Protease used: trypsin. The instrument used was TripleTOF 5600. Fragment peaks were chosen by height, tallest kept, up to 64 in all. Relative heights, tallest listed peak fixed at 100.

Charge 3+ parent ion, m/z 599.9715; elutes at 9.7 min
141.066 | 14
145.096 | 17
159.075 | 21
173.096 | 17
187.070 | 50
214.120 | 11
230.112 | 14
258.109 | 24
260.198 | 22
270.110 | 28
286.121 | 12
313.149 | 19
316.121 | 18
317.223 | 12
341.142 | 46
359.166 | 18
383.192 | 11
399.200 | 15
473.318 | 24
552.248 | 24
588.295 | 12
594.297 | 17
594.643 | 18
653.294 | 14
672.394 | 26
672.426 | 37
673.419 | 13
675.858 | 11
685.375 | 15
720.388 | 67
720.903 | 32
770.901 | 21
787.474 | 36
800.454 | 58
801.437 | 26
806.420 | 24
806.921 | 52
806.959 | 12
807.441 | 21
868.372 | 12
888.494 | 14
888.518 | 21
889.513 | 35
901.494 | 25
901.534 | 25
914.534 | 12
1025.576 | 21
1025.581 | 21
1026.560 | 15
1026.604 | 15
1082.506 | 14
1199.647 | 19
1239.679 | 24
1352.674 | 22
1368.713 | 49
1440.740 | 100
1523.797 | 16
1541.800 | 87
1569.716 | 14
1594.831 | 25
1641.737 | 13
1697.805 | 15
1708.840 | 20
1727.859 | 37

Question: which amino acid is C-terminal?
Lysine, K.

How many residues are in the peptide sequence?
Peptide length = 17 residues.

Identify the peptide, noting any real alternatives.
ADATAEDVHTNTVNVLK
Conf.: 99%

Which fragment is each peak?
260.198 y2, 673.419 y6, 787.474 y7, 888.518 y8, 1025.576 y9, 1239.679 y11, 1368.713 y12, 720.388 y13^2, 770.901 y14^2, 806.420 y15^2, 187.070 b2, 258.109 b3, 675.858 y12-18^2, 1523.797 y14-17, 1594.831 y15-17, 1708.840 y16-18, 341.142 b4-18, 159.075 a2, 230.112 a3, 594.297 precursor-17^3